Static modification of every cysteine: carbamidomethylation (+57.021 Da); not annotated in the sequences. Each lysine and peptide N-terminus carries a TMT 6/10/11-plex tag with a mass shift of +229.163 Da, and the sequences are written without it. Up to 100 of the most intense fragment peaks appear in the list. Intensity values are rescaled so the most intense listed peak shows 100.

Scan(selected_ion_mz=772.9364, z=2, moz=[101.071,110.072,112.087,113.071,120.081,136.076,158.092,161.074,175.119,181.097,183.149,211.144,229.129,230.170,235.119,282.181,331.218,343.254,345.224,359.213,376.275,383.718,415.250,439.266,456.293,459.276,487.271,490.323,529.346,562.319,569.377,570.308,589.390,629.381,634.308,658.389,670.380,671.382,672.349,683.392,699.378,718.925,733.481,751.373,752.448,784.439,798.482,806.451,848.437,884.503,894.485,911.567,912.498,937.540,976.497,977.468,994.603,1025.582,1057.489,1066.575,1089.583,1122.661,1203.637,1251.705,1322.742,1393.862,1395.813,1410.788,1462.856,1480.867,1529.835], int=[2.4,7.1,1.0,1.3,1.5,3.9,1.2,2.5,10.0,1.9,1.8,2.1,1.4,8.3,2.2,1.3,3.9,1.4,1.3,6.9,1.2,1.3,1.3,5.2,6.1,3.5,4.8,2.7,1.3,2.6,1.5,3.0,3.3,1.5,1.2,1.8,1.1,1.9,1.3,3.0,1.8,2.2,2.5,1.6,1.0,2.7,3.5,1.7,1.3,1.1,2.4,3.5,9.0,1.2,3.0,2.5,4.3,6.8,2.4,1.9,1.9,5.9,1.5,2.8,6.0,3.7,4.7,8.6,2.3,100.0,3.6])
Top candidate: EQM[Oxidation]LTQIPLAR
Assignment confidence: 0.99
Theoretical neutral mass: 1543.8595 Da
Mass error: -0.8 ppm
Backbone bonds with an ion: 8 of 10
Residues whose order the peaks leave open: P8-A10
Ions assigned: 175.119 [y1] | 456.293 [y4] | 569.377 [y5] | 798.482 [y7] | 911.567 [y8] | 359.213 [b1] | 487.271 [b2] | 634.308 [b3] | 848.437 [b5] | 976.497 [b6] | 1089.583 [b7] | 158.092 [y1-NH3] | 229.129 [y2-NH3] | 439.266 [y4-NH3] | 994.603 [y9-CH4SO] | 1122.661 [y10-CH4SO] | 570.308 [b3-CH4SO] | 683.392 [b4-CH4SO] | 784.439 [b5-CH4SO] | 912.498 [b6-CH4SO] | 1025.582 [b7-CH4SO] | 331.218 [a1] | 459.276 [a2] | 101.071 [imm(Q)] | 112.087 [imm(R-NH3)] | 230.170 [tag ion]

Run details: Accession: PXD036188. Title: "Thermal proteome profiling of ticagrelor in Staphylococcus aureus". Sample source (organism): Staphylococcus aureus. The sample: tmt mix: ticagrelor doses and temperatures (2D thermal proteome profiling). Digestion protease: trypsin. The instrument in this experiment was Q Exactive.